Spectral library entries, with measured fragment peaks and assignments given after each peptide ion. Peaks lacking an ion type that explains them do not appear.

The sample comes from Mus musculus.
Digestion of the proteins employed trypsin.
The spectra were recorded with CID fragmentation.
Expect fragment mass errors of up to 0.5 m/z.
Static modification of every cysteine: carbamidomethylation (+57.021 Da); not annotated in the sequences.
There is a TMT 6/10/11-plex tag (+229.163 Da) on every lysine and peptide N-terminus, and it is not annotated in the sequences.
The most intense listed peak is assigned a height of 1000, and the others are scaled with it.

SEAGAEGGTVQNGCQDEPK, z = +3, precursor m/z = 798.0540
473.3, 1000 <y2>;
474.3, 184 <y2 13C>;
517.2, 45 <b3>;
588.9, 172 <y8²⁺>;
602.3, 67 <y3>;
645.2, 99 <b5>;
646.1, 25 <b5 13C>;
653.1, 267 <y9²⁺>;
666.0, 109 <b12²⁺>;
693.2, 98 <y10-H2O²⁺>;
717.3, 109 <y4>;
718.3, 66 <y4 13C>;
774.3, 179 <b6 or b14²⁺>;
951.6, 287 <b17-H2O²⁺>;
960.7, 729 <b17²⁺>;
989.3, 78 <b9>;
990.4, 53 <b9 13C>;
1005.4, 24 <y6>;
1088.3, 180 <b10>;
1089.3, 114 <b10 13C>;
1176.4, 51 <y8>;
1177.4, 43 <y8 13C>;
1216.5, 90 <b11>;
1304.6, 46 <y9>;
1305.5, 31 <y9 13C>;
1330.6, 31 <b12>;
1387.6, 27 <b13>
Est. probability: 99%